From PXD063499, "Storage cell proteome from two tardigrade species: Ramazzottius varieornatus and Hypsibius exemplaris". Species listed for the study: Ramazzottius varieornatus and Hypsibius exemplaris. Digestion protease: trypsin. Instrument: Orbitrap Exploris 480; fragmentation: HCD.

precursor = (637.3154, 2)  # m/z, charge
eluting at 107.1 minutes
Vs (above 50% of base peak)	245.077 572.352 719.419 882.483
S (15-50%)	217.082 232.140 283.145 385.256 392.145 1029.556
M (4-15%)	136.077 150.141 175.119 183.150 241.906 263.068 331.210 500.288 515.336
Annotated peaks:
* 719.419 = y7
* 245.077 = b2
* 882.483 = y8
* 572.352 = y6
* 217.082 = a2
* 392.145 = b3
* 1029.556 = y9
* 232.140 = y2
* 175.119 = y1
* 331.210 = y3
* 136.077 = immonium Y
Interpretation: DEFYFGAIVGR
Certainty: 99%
PTMs: none
Monoisotopic mass: 1272.6139 Da
Precursor error: +1.9 ppm
Intensity explained: 82%
Cleavages seen: 7 of 10